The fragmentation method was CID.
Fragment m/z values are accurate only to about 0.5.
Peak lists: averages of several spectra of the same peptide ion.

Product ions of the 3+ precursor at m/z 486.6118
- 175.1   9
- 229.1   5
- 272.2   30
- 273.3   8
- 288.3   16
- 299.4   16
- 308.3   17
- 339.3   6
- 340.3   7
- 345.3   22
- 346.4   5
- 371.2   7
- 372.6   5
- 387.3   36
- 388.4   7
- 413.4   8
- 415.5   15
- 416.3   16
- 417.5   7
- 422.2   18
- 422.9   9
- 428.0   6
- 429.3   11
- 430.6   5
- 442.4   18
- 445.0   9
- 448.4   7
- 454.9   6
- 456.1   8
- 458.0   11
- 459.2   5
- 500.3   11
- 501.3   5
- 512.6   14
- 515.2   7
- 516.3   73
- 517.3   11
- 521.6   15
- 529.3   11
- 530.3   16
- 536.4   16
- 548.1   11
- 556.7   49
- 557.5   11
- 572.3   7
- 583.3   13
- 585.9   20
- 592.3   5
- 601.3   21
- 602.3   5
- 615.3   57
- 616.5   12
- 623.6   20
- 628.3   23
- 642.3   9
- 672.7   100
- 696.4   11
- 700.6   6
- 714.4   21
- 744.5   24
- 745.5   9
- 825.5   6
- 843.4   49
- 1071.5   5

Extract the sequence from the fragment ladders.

The precursor m/z of 486.6118 at charge 3+ translates to a neutral mass of 1456.814 Da.

The y series is read from the C-terminus and starts from water plus a proton (19.018):
y1 175.1: +156.1 = R
y2 288.3: +113.2 = L/I
y3 387.3: +99.0 = V
y4 516.3: +129.0 = E
y5 615.3: +99.0 = V
y6 744.5: +129.2 = E
Spacing between the final y ion and MH+: 713.3 = a gap, not read here

From the N-terminus, the b series, with one proton (1.007) as its origin:
b(n) 500.3: +499.3 = a gap, not read here
b(n) 601.3: +101.0 = T
b(n) 714.4: +113.1 = L/I
b(n) 843.4: +129.0 = E
b(n) 1071.5: +228.1 = a gap that could be D + L/I, or E + V, or M + P, or N + N
Gap between the last b ion and the whole peptide (MH+, less water): 368.3 = a gap, not read here

Reading, N- to C-terminus: {499.3}TLEVEVLR (unresolved stretches are given as masses). Any L could be I.

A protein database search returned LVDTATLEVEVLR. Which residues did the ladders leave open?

- LVDTA: calculated 499.264, observed 499.3
The whole peptide comes to 1456.814 Da, against 1456.814 measured.

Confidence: 99%
Fragment ions: [(175.1, "y1"), (288.3, "y2"), (308.3, "y5++"), (372.6, "y6++"), (387.3, "y3"), (388.4, "y3 M+1"), (413.4, "b8-H2O++"), (422.2, "b8++"), (429.3, "b4 or y7++"), (500.3, "b5"), (515.2, "y9++"), (516.3, "y4"), (517.3, "y4 M+1"), (536.4, "b10++"), (583.3, "b6-H2O"), (585.9, "b11++"), (601.3, "b6"), (602.3, "b6 M+1"), (615.3, "y5"), (623.6, "y11++"), (642.3, "b12++"), (672.7, "y12++"), (696.4, "b7-H2O"), (714.4, "b7"), (744.5, "y6"), (745.5, "y6 M+1"), (825.5, "b8-H2O"), (843.4, "b8"), (1071.5, "b10")]